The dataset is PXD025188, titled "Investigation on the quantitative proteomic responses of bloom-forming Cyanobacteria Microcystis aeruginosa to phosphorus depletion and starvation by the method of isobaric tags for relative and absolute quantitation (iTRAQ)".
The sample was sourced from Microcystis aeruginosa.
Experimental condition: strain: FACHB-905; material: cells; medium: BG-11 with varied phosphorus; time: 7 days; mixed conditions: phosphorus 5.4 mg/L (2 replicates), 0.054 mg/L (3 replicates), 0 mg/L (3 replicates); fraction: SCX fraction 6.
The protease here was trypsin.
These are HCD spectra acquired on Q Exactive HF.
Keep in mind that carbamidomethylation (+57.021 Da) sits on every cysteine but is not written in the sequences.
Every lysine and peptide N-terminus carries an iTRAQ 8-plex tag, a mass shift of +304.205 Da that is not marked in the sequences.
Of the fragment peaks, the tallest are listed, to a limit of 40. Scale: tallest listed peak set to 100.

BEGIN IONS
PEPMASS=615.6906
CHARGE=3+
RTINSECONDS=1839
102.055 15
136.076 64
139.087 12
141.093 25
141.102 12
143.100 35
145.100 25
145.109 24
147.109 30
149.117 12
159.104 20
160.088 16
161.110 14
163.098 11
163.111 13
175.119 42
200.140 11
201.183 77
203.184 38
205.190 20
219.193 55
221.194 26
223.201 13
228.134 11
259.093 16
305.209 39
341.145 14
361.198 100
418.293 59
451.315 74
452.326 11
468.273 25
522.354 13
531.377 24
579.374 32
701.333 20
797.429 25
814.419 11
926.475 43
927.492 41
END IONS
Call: YTLN(deam)EINLGAK
Estimated confidence: good
PTMs: deamidation on N4; Molecular formula: C69[13C]14H137N19[15N]2O25; Calculated monoisotopic mass: 1844.0505 Da; Mass error: -0.3 ppm; Cleavages seen: 6 of 10; From protein: Fe-S cluster assembly protein (sufD, B0JGC4); Location: 262-272; Organism: Microcystis aeruginosa; Precursor neutral mass: 1844.050 Da
Peak labels:
451.32 → y1 +K
522.35 → y2 +A
579.37 → y3 +G
468.27 → b1 +Y
797.43 → b4 +TLN(deam)
926.48 → b5 +E
102.06 → imm E
136.08 → imm Y
305.21 → tag ion